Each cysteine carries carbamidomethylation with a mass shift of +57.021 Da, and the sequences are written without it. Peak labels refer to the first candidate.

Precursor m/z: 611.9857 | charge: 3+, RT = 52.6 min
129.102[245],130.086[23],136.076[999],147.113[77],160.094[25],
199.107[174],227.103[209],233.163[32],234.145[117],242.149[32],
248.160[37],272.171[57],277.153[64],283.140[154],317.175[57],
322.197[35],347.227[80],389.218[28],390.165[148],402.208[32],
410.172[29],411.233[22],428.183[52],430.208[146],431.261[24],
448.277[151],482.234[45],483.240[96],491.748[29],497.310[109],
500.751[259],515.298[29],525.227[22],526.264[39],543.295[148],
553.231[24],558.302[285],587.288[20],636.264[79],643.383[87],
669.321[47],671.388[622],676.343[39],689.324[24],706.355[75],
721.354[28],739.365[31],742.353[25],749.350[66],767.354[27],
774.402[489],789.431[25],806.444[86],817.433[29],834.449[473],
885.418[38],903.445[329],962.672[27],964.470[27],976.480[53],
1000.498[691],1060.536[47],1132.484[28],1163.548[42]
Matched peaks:
- y1-H2O, 129.102
- y1-NH3, 130.086
- Imm-Y, 136.076
- y1, 147.113
- internal PE-CO, 199.107
- internal PE, 227.103
- y2, 234.145
- internal LY, 277.153
- internal PGQ, 283.140
- y3, 347.227
- internal QFL, 389.218
- internal YPE, 390.165
- internal YYT-H2O, 410.172
- b4, 411.233
- internal YYT, 428.183
- internal PGQF, 430.208
- y4, 448.277
- y8-H2O++, 491.748
- y8++, 500.751
- internal PGQFL, 543.295
- internal YPEY, 553.231
- b5, 558.302
- b6, 671.388
- internal PGQFLY, 706.355
- y6, 774.402
- b7-NH3, 817.433
- b7, 834.449
- y7, 903.445
- y8, 1000.498
- b9, 1060.536
- y9, 1163.548
Sequence: KPGQFLYPEYYTLSK (99%)
Mods: none
Elemental formula: C89H128N18O24
Monoisotopic mass: 1832.9349 Da
Organism: Sordaria macrospora

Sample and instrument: Derived from Sordaria macrospora. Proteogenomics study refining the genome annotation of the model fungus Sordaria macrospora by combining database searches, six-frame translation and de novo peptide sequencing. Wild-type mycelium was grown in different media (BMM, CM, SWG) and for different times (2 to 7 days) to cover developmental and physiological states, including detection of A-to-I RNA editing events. Experimental condition: strain: R19027 (wild type); genotype: wild type; genome: PRJNA391581; material: mycelium; time: 7 days; medium: BMM liquid medium; method: trypsin digestion, pH 8. Enzyme: trypsin.